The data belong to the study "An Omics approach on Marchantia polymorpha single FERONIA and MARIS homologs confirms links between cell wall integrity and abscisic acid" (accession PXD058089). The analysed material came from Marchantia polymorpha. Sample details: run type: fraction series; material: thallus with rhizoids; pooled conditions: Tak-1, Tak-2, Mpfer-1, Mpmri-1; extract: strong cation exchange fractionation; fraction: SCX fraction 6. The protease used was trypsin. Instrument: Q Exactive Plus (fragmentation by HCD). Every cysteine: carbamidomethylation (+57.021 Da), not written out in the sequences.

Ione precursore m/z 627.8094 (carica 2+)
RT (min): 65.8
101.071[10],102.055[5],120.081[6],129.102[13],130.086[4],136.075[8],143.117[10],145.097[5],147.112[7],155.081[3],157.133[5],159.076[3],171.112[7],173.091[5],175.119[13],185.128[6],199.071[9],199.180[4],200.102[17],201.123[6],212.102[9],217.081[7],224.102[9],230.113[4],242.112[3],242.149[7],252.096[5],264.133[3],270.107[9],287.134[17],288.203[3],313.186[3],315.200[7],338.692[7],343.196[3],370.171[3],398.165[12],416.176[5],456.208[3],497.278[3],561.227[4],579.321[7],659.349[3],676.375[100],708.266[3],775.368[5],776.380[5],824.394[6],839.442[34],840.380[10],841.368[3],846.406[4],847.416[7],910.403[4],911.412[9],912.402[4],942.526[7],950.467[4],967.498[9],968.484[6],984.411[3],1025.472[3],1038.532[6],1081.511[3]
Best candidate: ESAQYPGSFLR (confident, 99%)
Formula: C56H83N15O18 | Precursor error: +0.2 ppm | Explained intensity: 61% | Cleavages seen: 7 of 10 | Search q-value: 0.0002 | Neutral mass: 1253.604 Da | Order taken from the database: E1-S2, G7-F9
What each peak is: y(1) 175.119, y(2) 288.203, y(5) 579.321, y(6) 676.375, y(6) 2+ 338.692, y(7) 839.442, y(8) 967.498, y(9) 1038.532, b(2) 217.081, b(4) 416.176, y(6)-NH3 659.349, y(8)-NH3 950.467, b(2)-H2O 199.071, b(3)-H2O 270.107, b(4)-H2O 398.165, b(5)-H2O 561.227, a(1) 102.055, PG internal 155.081, SA internal 159.076, AQ internal 200.102, PGS-H2O internal 224.102, PGS internal 242.112, SAQ internal 287.134, imm. Q 101.071, imm. F 120.081, imm. Y 136.075